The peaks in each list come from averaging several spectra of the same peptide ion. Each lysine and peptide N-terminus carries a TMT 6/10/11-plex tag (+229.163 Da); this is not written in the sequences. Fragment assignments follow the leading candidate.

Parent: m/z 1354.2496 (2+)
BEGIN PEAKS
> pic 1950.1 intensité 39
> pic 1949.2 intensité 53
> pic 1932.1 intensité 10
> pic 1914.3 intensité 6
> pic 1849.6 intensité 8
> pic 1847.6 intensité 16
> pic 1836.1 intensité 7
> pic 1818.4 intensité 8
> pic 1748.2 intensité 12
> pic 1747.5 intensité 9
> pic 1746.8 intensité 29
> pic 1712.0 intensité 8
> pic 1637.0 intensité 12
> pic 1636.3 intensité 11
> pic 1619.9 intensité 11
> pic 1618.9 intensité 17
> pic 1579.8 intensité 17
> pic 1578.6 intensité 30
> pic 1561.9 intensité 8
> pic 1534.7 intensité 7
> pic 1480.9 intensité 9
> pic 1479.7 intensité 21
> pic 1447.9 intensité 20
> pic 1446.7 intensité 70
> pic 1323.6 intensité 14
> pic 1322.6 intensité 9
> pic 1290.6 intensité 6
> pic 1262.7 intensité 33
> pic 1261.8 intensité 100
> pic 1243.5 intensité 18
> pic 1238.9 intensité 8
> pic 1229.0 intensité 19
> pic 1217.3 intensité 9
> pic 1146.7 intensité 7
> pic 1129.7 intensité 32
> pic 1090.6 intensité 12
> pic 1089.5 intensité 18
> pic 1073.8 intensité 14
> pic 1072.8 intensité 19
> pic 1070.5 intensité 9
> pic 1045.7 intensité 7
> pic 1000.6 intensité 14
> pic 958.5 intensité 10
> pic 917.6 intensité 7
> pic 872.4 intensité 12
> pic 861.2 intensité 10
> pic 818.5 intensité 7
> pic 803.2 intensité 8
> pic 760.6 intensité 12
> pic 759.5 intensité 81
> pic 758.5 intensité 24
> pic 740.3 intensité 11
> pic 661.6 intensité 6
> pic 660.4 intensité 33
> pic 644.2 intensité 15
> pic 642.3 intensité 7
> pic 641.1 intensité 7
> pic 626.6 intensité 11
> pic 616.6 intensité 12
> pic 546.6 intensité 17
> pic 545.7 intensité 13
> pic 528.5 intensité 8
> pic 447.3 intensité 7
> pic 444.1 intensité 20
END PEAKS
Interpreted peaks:
ion	m/z
y2+	447.3
y3+	546.6
y4+	660.4
y6+	872.4
y8+	1072.8
y9+	1129.7
y10+	1229.0
y12+	1446.7
y13+	1561.9
y14+	1618.9
y16+	1746.8
y18+	1949.2
b2+	444.1
b4+	644.2
b9+	1089.5
b10+	1146.7
b11+	1261.8
b13+	1479.7
b14+	1578.6
b17+	1836.1
y3-H2O+	528.5
y4-H2O+	642.3
y18-NH3+	1932.1
b8-H2O+	1000.6
b11-H2O+	1243.5
y5+ or b5+	759.5
y4+ iso1	661.6
y8+ iso1	1073.8
b9+ iso1	1090.6
b11+ iso1	1262.7
b14+ iso1	1579.8
y14+ iso1	1619.9
y18+ iso1	1950.1
Assignment: VDTVDTTGAGDAFVGSLLVNVAK, 99%
Modified residues: only the fixed ones | Elemental formula: C114[13C]8H201N27[15N]2O39 | Calculated monoisotopic mass: 2706.4846 Da | Organism: Zea mays

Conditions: Species of origin: Zea mays. Tandem mass spectra were obtained by CID. The fragment scans are low resolution (about ±0.5 m/z).